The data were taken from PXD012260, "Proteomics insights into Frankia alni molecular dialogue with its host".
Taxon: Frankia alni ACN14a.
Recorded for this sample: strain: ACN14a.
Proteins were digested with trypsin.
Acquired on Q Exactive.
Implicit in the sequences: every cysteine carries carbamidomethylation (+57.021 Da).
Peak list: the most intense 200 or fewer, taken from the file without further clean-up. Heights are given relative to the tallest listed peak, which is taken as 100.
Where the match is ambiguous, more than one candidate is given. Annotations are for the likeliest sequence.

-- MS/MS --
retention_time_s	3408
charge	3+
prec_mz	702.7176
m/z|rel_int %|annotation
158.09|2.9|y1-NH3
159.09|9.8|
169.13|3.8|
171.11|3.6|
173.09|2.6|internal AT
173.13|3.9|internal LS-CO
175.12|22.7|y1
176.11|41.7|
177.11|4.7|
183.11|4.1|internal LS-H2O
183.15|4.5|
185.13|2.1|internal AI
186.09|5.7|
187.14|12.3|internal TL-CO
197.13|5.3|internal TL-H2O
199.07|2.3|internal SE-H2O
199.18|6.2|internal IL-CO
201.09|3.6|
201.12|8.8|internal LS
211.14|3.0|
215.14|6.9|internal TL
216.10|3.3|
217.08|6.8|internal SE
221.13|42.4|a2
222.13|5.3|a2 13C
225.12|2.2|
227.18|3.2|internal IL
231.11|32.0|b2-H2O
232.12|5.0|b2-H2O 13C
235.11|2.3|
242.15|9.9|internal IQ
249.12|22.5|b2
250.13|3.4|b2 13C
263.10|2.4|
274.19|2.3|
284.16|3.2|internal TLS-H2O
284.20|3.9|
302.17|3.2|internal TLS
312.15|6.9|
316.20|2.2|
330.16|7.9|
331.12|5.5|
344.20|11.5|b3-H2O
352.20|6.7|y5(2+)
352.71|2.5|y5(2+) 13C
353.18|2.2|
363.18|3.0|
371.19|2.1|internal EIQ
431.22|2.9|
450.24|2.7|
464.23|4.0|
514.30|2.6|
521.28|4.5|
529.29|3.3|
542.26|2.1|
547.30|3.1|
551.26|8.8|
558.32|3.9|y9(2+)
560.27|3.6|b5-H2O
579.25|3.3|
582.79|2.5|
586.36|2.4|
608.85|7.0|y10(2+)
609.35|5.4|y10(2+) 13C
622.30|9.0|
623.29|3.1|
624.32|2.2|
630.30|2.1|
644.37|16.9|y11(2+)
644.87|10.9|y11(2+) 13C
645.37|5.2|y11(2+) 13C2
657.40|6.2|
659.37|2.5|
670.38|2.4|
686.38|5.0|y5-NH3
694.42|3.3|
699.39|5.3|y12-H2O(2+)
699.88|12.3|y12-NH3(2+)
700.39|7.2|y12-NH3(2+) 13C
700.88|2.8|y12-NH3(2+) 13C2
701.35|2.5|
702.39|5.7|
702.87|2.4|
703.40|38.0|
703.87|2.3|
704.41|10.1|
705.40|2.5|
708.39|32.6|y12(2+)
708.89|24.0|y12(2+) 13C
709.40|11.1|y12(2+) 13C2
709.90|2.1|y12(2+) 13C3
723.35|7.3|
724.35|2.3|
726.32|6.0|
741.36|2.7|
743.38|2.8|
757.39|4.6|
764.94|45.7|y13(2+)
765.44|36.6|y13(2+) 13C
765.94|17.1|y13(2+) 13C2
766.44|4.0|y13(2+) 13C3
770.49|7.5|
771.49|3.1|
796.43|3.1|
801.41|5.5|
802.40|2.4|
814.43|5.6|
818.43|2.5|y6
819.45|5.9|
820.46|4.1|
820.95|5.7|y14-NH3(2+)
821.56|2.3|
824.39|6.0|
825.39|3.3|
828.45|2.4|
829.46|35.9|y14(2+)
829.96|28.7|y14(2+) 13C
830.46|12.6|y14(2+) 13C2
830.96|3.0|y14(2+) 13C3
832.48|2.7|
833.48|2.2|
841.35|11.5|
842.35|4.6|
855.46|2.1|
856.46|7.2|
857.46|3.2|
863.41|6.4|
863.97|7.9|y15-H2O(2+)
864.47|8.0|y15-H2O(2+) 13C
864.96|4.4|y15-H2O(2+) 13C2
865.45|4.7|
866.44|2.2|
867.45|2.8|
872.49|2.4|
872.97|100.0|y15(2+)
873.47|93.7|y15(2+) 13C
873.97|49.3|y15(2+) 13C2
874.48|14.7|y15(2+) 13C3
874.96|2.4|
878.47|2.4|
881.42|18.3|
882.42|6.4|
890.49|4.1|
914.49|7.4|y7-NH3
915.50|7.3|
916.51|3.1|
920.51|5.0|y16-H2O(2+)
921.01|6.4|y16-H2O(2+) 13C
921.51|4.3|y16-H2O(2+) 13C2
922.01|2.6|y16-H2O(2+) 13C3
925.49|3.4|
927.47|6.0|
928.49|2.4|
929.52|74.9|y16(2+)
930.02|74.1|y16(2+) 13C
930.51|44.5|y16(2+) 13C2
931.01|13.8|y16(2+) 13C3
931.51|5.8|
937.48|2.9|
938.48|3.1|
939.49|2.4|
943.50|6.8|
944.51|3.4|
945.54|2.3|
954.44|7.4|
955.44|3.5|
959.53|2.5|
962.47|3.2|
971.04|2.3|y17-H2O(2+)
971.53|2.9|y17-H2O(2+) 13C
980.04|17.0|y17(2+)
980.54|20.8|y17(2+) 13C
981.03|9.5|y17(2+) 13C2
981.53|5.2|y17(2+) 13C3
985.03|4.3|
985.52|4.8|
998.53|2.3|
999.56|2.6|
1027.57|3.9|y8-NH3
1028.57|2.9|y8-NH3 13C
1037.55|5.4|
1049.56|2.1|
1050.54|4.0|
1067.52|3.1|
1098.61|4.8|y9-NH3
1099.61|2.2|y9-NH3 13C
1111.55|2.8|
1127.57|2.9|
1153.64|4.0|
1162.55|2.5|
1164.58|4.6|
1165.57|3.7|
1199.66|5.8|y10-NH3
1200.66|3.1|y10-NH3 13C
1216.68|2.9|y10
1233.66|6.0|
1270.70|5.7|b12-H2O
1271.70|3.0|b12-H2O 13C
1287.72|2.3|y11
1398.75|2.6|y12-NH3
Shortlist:
1. FTLSEIQATAILDMQLRR (confidence 0.99)
Modified residues: none | Precursor mass error: +0.3 ppm | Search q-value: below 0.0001 | Source protein: DNA gyrase subunit A (gyrA, Q0RUP1) | Taxon: Frankia alni | Observed mass: 2105.131 Da | Order not fixed by the main ion series: A10-L12, M14-R17